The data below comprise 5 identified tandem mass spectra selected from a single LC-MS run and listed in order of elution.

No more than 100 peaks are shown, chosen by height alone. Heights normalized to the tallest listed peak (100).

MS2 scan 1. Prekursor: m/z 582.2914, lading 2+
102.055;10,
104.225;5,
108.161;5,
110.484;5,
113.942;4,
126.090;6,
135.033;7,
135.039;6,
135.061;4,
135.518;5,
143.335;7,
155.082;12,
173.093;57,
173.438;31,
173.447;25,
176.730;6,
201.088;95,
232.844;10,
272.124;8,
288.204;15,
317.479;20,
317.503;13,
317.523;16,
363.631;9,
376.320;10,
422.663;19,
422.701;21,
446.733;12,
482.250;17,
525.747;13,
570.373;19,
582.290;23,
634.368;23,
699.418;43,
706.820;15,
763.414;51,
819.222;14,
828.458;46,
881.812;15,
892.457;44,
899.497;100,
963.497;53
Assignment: AEAEEAM(+15.99)KRL (confident)
Chemical formula: C47H82N14O18S | Intensity explained: 67% | Protein match: Laminin subunit gamma-2 (LAMC2, Q13753) | Observed mass: 1162.568 Da
Annotated peaks:
* 102.055 = Imm-E
* 173.093 = a2
* 201.088 = b2
* 272.124 = b3
* 288.204 = y2
* 446.733 = y7²⁺
* 482.250 = y8²⁺
* 570.373 = y5-CH4SO
* 582.290 = precursor²⁺
* 634.368 = y5
* 699.418 = y6-CH4SO
* 763.414 = y6
* 828.458 = y7-CH4SO
* 892.457 = y7
* 899.497 = y8-CH4SO
* 963.497 = y8

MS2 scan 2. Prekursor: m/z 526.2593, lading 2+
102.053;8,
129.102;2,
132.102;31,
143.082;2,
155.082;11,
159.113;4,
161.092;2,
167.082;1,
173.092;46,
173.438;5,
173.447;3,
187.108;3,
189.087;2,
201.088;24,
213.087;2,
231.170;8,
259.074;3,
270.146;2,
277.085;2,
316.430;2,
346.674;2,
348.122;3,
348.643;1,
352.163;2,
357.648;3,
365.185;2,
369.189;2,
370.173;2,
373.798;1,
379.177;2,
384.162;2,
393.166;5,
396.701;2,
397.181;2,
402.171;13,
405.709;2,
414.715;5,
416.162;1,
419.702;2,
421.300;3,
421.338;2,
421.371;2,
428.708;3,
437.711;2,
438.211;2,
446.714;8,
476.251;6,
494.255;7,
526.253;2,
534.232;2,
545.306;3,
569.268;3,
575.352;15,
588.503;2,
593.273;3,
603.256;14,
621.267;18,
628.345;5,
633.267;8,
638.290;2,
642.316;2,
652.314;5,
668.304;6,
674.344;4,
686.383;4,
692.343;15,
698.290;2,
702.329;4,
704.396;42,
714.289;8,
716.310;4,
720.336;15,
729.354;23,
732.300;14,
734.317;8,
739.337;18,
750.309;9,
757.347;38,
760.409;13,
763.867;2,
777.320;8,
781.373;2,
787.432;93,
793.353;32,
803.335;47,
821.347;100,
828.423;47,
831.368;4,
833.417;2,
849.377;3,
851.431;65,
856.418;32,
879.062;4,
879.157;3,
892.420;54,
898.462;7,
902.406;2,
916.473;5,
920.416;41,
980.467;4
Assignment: AEM(+15.99)ERTSVL (confident)
Chemical formula: C42H74N12O17S | Intensity explained: 66% | Protein match: Centrosomal protein of 57 kDa (CEP57, Q86XR8) | Observed mass: 1050.504 Da
Annotated peaks:
* 132.102 = y1
* 159.113 = int(SV-CO)
* 161.092 = int(TS-CO)
* 173.092 = a2
* 187.108 = int(SV)
* 189.087 = int(TS)
* 201.088 = b2
* 231.170 = y2
* 259.074 = int(EM(+15.99)-H2O)
* 277.085 = int(EM(+15.99))
* 348.122 = b3
* 402.171 = b7-H2O²⁺
* 534.232 = int(M(+15.99)ERT)
* 569.268 = b5-CH4SO
* 575.352 = y5
* 633.267 = b5
* 686.383 = y6-H2O
* 704.396 = y6
* 716.310 = b6-H2O
* 734.317 = b6
* 757.347 = b7-CH4SO
* 787.432 = y7-CH4SO
* 793.353 = a7
* 803.335 = b7-H2O
* 821.347 = b7
* 833.417 = y7-H2O
* 851.431 = y7
* 856.418 = b8-CH4SO
* 892.420 = a8
* 902.406 = b8-H2O
* 916.473 = y8-CH4SO
* 920.416 = b8
* 980.467 = y8

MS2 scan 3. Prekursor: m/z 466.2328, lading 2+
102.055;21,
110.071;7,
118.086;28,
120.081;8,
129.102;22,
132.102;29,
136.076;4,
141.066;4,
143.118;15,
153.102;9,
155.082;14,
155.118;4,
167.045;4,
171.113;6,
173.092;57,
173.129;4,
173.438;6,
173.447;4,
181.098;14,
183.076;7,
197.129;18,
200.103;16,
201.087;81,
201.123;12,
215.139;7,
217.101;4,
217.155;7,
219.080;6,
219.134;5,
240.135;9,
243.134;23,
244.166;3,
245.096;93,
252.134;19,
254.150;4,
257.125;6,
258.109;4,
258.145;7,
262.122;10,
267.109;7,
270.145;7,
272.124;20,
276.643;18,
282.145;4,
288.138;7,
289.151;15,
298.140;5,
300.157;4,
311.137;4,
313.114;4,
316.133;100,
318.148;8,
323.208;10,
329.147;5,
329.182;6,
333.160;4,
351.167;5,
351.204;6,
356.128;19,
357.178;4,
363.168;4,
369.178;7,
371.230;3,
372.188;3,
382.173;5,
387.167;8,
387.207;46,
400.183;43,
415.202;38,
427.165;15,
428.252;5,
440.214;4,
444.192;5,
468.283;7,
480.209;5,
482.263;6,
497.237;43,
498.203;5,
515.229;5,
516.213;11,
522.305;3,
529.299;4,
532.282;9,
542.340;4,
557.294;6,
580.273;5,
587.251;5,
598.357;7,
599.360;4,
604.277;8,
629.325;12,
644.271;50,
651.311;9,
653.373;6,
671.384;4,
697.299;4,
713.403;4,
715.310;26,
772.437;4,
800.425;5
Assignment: AEAQPM(+15.99)AVV (confident)
Chemical formula: C39H66N10O14S | Intensity explained: 45% | Protein match: Protein PML (PML, P29590) | Observed mass: 930.451 Da
Annotated peaks:
* 102.055 = Imm-E
* 118.086 = y1
* 173.092 = a2
* 183.076 = b2-H2O
* 201.087 = b2
* 217.155 = y2
* 272.124 = b3
* 311.137 = int(EAQ-H2O)
* 316.133 = int(PM(+15.99)A)
* 318.148 = int(M(+15.99)AV)
* 329.147 = int(EAQ)
* 371.230 = y4-CH4SO
* 372.188 = a4
* 382.173 = b4-H2O
* 400.183 = b4
* 415.202 = int(PM(+15.99)AV)
* 444.192 = int(AQPM(+15.99))
* 468.283 = y5-CH4SO
* 480.209 = b5-NH3
* 497.237 = b5
* 532.282 = y5
* 580.273 = b6-CH4SO
* 644.271 = b6
* 651.311 = b7-CH4SO
* 697.299 = b7-H2O
* 715.310 = b7

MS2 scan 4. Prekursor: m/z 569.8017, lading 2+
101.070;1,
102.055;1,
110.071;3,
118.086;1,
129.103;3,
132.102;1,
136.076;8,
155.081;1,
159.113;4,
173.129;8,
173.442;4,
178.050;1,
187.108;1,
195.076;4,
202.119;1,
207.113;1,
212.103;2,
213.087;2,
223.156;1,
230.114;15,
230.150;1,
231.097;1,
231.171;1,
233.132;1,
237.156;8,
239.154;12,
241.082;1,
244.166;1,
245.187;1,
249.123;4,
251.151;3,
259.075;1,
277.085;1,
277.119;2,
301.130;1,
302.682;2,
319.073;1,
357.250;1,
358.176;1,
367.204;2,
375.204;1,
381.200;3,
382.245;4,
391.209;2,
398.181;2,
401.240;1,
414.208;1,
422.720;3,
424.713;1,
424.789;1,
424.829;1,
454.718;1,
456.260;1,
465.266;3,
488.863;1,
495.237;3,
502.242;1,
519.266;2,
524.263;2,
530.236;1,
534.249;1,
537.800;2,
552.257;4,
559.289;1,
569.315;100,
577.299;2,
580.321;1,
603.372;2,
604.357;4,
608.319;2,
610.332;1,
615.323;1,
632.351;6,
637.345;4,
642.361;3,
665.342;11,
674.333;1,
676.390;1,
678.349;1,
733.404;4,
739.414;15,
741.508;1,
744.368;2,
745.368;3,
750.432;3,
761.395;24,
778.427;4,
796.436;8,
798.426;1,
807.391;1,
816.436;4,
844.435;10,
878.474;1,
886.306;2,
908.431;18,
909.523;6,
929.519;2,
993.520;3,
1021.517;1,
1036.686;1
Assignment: YARQLEM(+15.99)IV (confident)
Chemical formula: C50H83N13O15S | Intensity explained: 24% | Protein match: 26S proteasome non-ATPase regulatory subunit 8 (PSMD8, P48556) | Observed mass: 1137.589 Da
Annotated peaks:
* 101.070 = Imm-Q
* 102.055 = Imm-E
* 118.086 = y1
* 136.076 = Imm-Y
* 207.113 = a2
* 231.171 = y2
* 381.200 = b6²⁺
* 391.209 = b3
* 454.718 = b7²⁺
* 502.242 = b4-NH3
* 519.266 = b4
* 537.800 = precursor-CH4SO²⁺
* 604.357 = a5
* 615.323 = b5-NH3
* 632.351 = b5
* 733.404 = a6
* 744.368 = b6-NH3
* 761.395 = b6
* 844.435 = b7-CH4SO
* 908.431 = b7
* 993.520 = a8
* 1021.517 = b8

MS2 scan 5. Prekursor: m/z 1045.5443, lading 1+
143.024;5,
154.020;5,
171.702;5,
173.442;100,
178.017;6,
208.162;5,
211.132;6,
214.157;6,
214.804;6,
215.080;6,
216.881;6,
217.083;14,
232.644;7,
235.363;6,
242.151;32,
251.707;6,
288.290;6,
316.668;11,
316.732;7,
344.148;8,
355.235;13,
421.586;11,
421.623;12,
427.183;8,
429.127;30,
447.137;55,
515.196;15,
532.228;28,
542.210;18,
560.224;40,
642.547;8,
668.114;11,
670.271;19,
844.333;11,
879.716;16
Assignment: SEDDLQLLI (probable)
Chemical formula: C45H76N10O18 | Intensity explained: 41% | Protein match: DnaJ homolog subfamily C member 2 (DNAJC2, Q99543) | Observed mass: 1044.537 Da
Annotated peaks:
* 217.083 = b2
* 344.148 = int(DDL)
* 355.235 = int(LQL)
* 429.127 = b4-H2O
* 447.137 = b4
* 532.228 = a5
* 542.210 = b5-H2O
* 560.224 = b5
* 670.271 = b6-H2O

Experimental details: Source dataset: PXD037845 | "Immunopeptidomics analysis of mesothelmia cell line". The sample derives from Homo sapiens. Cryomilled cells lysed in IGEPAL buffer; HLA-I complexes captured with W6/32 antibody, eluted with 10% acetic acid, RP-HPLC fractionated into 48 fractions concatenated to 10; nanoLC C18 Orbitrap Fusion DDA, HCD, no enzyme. The experiment did not involve protease digestion of the sample. The instrument was Orbitrap Fusion.